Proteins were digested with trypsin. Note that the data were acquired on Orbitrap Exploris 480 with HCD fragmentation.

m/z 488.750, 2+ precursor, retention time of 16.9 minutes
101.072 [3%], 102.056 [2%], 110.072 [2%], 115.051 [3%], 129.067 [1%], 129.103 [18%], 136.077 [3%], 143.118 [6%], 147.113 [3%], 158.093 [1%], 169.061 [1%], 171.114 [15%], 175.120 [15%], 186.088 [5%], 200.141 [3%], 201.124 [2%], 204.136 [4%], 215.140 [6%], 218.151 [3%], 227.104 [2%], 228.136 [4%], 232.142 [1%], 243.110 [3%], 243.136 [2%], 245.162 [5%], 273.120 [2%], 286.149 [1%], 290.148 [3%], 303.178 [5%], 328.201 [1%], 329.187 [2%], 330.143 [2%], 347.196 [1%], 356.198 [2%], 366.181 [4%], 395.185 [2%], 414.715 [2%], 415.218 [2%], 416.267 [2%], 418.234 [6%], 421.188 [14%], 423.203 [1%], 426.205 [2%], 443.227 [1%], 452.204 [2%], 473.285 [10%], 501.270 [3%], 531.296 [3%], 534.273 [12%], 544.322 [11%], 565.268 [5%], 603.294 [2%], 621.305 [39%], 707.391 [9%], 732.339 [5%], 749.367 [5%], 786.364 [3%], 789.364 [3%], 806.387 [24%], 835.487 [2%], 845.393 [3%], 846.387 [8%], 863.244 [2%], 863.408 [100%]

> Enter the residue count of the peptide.
A total of 9 residues.

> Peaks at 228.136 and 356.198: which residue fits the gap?
It works out to 128.062, which fits glutamine (Q) (residue mass 128.059).

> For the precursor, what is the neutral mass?
It comes to 975.485 Da, via (m/z − 1.00728) × 2.

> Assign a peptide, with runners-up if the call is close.
IGGQSIMDR
Confidence in the match: 99%

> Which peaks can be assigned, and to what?
ion	m/z
y8	863.41
y5	621.31
y7	806.39
y1	175.12
b2	171.11
y3	421.19
y4	534.27
y8-NH3	846.39
a2	143.12
y6	749.37
y6-NH3	732.34
internal-GQ	186.09
y6-H2O++	366.18
b3	228.14
y7-NH3	789.36
Q immonium	101.07
y8-H2O	845.39
y2	290.15
internal-GG	115.05
a3	200.14
internal-GGQ	243.11
y2-NH3	273.12
b5-NH3	426.21
b4	356.20
internal-GGQS	330.14
y5-H2O	603.29
y7-NH3++	395.19
internal-SI	201.12
y1-NH3	158.09
b5	443.23
y8-H2O++	423.20
a4	328.20
Probable second peptide in the scan: AKENLDDLM[+15.9949]AEAK/3 at m/z 488.58, with y1 147.11, y2 218.15, y3 347.20, y4 418.23, y5 565.27, b7 786.36